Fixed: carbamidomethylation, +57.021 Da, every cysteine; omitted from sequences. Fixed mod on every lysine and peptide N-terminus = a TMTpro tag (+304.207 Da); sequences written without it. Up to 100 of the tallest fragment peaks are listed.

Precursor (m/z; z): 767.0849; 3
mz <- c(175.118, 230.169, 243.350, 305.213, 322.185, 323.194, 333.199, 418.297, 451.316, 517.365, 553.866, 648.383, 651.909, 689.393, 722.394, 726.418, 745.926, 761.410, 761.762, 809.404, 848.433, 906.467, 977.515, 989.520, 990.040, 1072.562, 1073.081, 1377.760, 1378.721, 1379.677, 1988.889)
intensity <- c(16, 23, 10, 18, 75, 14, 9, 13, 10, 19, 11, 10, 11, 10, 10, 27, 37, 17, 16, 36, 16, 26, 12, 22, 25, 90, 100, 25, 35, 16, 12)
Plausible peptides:
* FGQGDLPKPINSDFR (prob. 90%)
Modified residues: only the fixed ones; Monoisotopic mass: 2298.2618 Da; Mass error: -12.6 ppm; Backbone bonds with an ion: 5 of 14; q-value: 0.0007; From protein: E3 SUMO-protein ligase RanBP2 (RANBP2, P49792); Observed mass: 2298.233 Da
Annotation:
175.118: y1
305.213: whole tag
322.185: y2
689.393: y9^2
726.418: b8^2
745.926: y10^2
761.410: p-NH3^3
809.404: b5
848.433: y7
989.520: b13^2
1377.760: y9

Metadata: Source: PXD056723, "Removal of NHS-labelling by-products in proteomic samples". Species in the dataset: Homo sapiens and Bos taurus. The sample: strain: Expi293; material: cell line tryptic peptides; treatment: Tris quench. Proteins were proteolysed with trypsin. Fragmentation: HCD; instrument: Orbitrap Ascend.